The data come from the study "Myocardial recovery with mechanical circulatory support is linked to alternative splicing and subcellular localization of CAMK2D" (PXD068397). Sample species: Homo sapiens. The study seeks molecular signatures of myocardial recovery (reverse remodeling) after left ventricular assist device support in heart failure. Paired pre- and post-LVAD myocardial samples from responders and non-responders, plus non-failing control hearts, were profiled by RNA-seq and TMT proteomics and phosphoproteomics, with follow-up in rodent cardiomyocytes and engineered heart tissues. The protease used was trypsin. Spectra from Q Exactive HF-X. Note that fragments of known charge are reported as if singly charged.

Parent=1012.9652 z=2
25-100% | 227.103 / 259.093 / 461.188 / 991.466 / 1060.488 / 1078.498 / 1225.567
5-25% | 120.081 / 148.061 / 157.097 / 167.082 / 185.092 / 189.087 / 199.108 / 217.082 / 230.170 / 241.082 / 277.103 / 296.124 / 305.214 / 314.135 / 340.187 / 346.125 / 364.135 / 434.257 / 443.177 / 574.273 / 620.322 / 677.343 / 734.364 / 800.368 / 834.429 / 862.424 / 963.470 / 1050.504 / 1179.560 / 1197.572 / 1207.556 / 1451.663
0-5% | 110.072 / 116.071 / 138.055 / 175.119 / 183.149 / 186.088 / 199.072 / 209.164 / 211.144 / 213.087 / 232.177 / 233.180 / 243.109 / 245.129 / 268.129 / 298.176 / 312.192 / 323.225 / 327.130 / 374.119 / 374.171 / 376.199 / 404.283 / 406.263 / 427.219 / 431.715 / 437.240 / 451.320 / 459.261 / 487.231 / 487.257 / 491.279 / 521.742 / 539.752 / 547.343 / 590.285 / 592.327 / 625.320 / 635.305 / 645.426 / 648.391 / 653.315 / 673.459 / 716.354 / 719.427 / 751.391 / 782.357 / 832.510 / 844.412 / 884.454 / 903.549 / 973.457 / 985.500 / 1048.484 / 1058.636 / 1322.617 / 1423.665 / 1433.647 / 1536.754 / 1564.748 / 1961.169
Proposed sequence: (+304.21)-EGEGGQESFPELPSEE
Reliability: 99%
Monoisotopic mass: 2023.9183 Da
Explained intensity: 89%
Cleavages seen: 15 of 15
Protein match: Protein Niban 1 (NIBAN1, Q9BZQ8)
Peak identities:
- y4, 461.19
- internal-PE, 227.10
- b8, 1078.50
- b7, 991.47
- b9, 1225.57
- y2-H2O, 259.09
- b8-H2O, 1060.49
- a9, 1197.57
- b1, 434.26
- internal-PSE-H2O, 296.12
- b3, 620.32
- internal-ES, 217.08
- b6, 862.42
- b9-H2O, 1207.56
- internal-PSE, 314.14
- internal-PS, 185.09
- internal-PEL, 340.19
- b5, 734.36
- y3, 364.14
- b11, 1451.66
- Imm-F, 120.08
- y5, 574.27
- internal-PE-CO, 199.11
- y2, 277.10
- internal-PS-H2O, 167.08
- y7, 800.37
- internal-PS-CO, 157.10
- y4-H2O, 443.18
- b4, 677.34
- a8, 1050.50
- y1, 148.06
- a6, 834.43
- internal-ES-CO, 189.09
- a7, 963.47
- y3-H2O, 346.13
- tag ion, 305.21
- b2, 491.28
- a11, 1423.67
- b12, 1564.75
- internal-FPE, 374.17
- internal-ES-H2O, 199.07
- b11-H2O, 1433.65
- a1, 406.26
- internal-LP, 211.14
- internal-ELPS, 427.22
- a12, 1536.75
- internal-LP-CO, 183.15
- internal-GGQ, 243.11
- internal-PELPSE, 653.32
- internal-GQ, 186.09
- internal-LPS, 298.18
- a3, 592.33
- internal-FP, 245.13
- b7-H2O, 973.46
- b6-H2O, 844.41
- b5-H2O, 716.35
- internal-PELP, 437.24
- internal-FPEL, 487.26
- y7-H2O, 782.36
- b10, 1322.62